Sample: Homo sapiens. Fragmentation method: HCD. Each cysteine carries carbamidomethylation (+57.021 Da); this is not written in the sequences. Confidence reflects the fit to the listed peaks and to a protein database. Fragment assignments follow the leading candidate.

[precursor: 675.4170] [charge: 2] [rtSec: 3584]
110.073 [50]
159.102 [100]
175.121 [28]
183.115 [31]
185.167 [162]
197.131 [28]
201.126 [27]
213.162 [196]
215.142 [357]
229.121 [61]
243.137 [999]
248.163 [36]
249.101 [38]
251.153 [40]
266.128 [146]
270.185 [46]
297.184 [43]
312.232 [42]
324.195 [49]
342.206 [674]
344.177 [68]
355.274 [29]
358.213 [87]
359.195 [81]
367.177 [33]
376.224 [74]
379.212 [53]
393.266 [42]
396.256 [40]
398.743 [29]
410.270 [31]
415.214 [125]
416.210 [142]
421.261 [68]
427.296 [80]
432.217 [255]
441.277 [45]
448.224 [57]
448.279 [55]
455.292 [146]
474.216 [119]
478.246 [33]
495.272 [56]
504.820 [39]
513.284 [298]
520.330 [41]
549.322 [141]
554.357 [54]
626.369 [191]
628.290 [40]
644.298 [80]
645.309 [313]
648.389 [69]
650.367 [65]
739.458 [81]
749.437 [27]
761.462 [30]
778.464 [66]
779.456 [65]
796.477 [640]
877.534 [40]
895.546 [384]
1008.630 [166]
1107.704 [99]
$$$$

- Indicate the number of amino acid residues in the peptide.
  Its length is 12 residues.

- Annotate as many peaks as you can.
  {"110.07": "immonium H", "185.17": "internal-VL-CO", "201.13": "internal-EV-CO", "213.16": "internal-VL", "215.14": "a2", "229.12": "internal-EV", "243.14": "b2", "248.16": "y2", "251.15": "internal-IH", "266.13": "internal-HQ", "270.19": "internal-LVG", "312.23": "internal-VLV", "324.20": "b3-H2O", "342.21": "b3", "358.21": "y3-H2O", "359.20": "y3-NH3", "367.18": "internal-HQT", "376.22": "y3", "379.21": "internal-IHQ", "398.74": "y7++", "421.26": "internal-GIIH", "427.30": "a4", "441.28": "internal-EVLV", "448.28": "y8++", "455.29": "b4", "495.27": "y4-H2O", "504.82": "y9++", "513.28": "y4", "554.36": "b5", "626.37": "y5", "739.46": "y6", "778.46": "y7-H2O", "779.46": "y7-NH3", "796.48": "y7", "877.53": "y8-H2O", "895.55": "y8", "1008.63": "y9", "1107.70": "y10"}

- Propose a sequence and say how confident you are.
  - LEVLVGIIHQTK: very strong, 99%